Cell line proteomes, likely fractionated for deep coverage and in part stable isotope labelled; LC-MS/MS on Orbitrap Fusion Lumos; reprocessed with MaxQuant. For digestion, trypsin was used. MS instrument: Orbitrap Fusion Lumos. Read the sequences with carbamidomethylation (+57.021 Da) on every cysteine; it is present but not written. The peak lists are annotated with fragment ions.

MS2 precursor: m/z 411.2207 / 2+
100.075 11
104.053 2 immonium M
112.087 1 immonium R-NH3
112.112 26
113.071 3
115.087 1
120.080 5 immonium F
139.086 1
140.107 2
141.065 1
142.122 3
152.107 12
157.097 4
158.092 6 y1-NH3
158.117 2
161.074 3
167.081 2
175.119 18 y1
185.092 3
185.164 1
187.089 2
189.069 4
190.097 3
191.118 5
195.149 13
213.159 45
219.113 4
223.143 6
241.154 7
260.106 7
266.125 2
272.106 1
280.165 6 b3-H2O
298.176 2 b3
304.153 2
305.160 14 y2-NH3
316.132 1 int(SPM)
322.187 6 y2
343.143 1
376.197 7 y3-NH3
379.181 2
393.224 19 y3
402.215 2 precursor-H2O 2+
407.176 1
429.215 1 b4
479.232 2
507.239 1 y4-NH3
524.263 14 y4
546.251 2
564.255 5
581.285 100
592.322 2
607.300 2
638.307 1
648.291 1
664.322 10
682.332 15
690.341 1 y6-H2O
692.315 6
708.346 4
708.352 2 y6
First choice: LSPMAFR (99%)
Monoisotopic mass: 820.4265 Da | Mass error: +0.4 ppm | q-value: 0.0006 | Measured neutral mass: 820.427 Da